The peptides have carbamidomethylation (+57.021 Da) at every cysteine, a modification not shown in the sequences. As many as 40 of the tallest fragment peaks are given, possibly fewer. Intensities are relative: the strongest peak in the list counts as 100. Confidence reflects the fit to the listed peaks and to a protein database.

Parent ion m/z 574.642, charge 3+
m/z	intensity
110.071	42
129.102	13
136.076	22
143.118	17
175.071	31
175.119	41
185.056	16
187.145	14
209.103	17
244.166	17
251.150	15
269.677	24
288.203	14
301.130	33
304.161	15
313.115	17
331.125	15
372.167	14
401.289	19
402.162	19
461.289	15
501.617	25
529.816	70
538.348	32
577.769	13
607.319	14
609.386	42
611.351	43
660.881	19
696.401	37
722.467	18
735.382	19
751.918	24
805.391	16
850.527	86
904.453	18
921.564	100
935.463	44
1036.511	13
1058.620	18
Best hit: DSQAVYHAGAIAHIIR
Assignment confidence: confident
Lower-ranked matches: none close
Modifications: none
Share of listed intensity explained: 78%
Source protein: Trehalose 2-sulfotransferase (stf0, O53699)
Species: Mycobacterium tuberculosis
Stretches of unproven order: D1-Q3, G9-A10
Matched peaks:
  110.071 immonium H
  136.076 immonium Y
  175.071 a2
  175.119 y1
  185.056 b2-H2O
  209.103 internal HA
  251.150 internal HI
  269.677 y4++
  288.203 y2
  301.130 internal YH
  313.115 b3-H2O
  331.125 b3
  372.167 internal YHA
  401.289 y3
  402.162 b4
  461.289 y9++
  529.816 y10++
  538.348 y4
  609.386 y5
  611.351 y11++
  660.881 y12++
  696.401 y13++
  722.467 y6
  751.918 y14-NH3++
  850.527 y8
  921.564 y9
  1058.620 y10
Likely also present: LTAEQLDGFR/2 at m/z 575.30, with y5 607.319, y6 735.382, y8 935.463, y9 1036.511

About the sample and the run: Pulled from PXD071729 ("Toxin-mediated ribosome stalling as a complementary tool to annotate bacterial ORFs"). The material is from Mycobacterium tuberculosis H37Rv. Proteolysis was carried out with trypsin. Tandem mass spectra were obtained on Orbitrap Eclipse.